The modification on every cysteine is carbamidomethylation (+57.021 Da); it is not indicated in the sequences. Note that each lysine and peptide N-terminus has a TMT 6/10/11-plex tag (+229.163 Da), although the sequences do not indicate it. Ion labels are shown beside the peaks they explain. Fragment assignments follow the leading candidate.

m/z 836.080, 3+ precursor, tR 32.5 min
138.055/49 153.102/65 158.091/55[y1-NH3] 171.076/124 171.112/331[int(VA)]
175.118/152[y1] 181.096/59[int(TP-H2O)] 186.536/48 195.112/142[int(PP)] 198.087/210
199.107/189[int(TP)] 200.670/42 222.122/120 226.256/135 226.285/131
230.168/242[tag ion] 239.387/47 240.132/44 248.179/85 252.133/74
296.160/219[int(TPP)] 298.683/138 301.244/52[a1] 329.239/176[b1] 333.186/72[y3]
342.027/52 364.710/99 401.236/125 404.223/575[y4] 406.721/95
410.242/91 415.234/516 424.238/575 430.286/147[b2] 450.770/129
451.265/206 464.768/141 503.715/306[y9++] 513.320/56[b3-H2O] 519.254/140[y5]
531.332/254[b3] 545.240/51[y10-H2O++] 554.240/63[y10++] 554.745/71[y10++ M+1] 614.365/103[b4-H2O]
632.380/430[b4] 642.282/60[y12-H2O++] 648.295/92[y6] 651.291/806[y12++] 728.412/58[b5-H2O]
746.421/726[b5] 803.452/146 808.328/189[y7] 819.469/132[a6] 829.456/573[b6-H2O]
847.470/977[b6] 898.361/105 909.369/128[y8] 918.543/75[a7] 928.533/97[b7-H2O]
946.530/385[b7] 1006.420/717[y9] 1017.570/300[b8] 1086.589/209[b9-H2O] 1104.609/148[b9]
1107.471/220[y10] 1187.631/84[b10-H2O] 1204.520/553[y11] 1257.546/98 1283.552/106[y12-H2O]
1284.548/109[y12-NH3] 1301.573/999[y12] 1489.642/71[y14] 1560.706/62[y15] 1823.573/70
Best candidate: VTTTNTVASTPPTPTCEDAASR (prob. 0.99)
Molecular formula: C100[13C]4H173N28[15N]O40S | Calculated monoisotopic mass: 2505.2220 Da | Explained intensity: 76% | Bonds covered: 20 of 21 | Protein match: DDB1- and CUL4-associated factor 5 (DCAF5, Q96JK2) | Residues: 488-509 | Species: Homo sapiens | Precursor neutral mass: 2505.218 Da | Order not fixed by the main ion series: A20-S21

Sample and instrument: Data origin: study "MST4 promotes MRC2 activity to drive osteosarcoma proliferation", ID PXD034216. The origin of the sample is Homo sapiens. The protease here was trypsin. Recorded with HCD fragmentation (instrument: Orbitrap Fusion).